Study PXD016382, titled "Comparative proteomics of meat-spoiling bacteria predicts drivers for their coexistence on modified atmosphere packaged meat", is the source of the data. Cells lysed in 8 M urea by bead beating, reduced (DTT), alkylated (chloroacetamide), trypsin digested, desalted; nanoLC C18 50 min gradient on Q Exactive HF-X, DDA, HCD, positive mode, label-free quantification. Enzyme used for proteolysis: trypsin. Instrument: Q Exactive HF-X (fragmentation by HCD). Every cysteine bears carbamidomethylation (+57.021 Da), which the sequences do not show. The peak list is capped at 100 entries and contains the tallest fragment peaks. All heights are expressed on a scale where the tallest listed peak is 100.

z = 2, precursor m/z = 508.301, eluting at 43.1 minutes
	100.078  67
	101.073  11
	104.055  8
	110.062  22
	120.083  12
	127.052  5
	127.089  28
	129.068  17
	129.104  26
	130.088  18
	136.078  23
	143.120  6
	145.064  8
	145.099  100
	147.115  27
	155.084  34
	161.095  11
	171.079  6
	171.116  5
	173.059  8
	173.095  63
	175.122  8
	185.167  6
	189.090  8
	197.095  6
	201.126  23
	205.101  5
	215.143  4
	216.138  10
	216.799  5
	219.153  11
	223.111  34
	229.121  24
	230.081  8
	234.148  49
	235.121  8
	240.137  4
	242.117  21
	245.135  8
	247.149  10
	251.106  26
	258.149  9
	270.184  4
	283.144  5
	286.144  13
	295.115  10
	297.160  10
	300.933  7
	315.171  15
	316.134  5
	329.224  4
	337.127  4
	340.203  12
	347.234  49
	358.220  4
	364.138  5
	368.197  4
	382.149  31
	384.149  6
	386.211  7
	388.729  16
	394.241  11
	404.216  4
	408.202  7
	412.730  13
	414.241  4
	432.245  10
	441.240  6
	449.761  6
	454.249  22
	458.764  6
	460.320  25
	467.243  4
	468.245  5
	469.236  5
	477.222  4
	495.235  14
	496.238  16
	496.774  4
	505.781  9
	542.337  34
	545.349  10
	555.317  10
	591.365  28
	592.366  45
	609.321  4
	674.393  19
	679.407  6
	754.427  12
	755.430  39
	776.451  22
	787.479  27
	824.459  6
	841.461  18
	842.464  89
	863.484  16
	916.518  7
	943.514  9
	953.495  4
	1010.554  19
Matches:
- VEIEELKR | 65%
- anything else | 35%
Peaks accounted for:
ion	m/z
y1	175.12
y4	545.35
y5	674.39
y6	787.48
y6^2	394.24
y7	916.52
y7^2	458.76
b2	229.12
y7-H2O^2	449.76
b7-NH3	824.46
b7-NH3^2	412.73
a2	201.13